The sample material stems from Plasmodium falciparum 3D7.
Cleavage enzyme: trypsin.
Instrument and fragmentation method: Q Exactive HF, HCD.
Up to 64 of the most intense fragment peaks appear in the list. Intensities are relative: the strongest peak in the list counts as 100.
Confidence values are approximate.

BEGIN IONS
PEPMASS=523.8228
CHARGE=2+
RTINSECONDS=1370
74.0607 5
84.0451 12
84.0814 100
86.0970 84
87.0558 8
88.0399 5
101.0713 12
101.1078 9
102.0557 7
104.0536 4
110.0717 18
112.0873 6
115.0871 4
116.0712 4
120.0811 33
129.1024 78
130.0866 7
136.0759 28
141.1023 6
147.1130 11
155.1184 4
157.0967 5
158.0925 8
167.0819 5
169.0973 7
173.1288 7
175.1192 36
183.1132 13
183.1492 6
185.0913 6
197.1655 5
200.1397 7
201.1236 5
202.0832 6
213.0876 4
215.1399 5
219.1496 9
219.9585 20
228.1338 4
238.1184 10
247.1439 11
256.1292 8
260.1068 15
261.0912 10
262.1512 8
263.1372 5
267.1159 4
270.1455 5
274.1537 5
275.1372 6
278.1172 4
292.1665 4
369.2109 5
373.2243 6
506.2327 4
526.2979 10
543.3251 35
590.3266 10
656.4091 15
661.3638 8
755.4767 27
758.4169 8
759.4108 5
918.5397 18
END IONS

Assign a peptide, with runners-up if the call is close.
KYVLPSALR
Match confidence: high, 99%

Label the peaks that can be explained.
175.1192 -> y1, 543.3251 -> y5, 656.4091 -> y6, 755.4767 -> y7, 918.5397 -> y8, 292.1665 -> b2, 158.0925 -> y1-NH3, 526.2979 -> y5-NH3, 274.1537 -> b2-H2O, 275.1372 -> b2-NH3, 373.2243 -> b3-H2O, 101.1078 -> a1, 238.1184 -> internal-PSA-H2O, 256.1292 -> internal-PSA, 369.2109 -> internal-LPSA, 84.0814 -> immonium K-NH3, 86.0970 -> immonium L/I, 112.0873 -> immonium R-NH3, 136.0759 -> immonium Y

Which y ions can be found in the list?
y1, y5, y6, y7 and y8.

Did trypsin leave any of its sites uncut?
No cut occurred after K1, so the count is 1.

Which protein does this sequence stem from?
60S ribosomal protein L13, putative (PF3D7_1004000, Q8IJZ7), residues 116 to 124.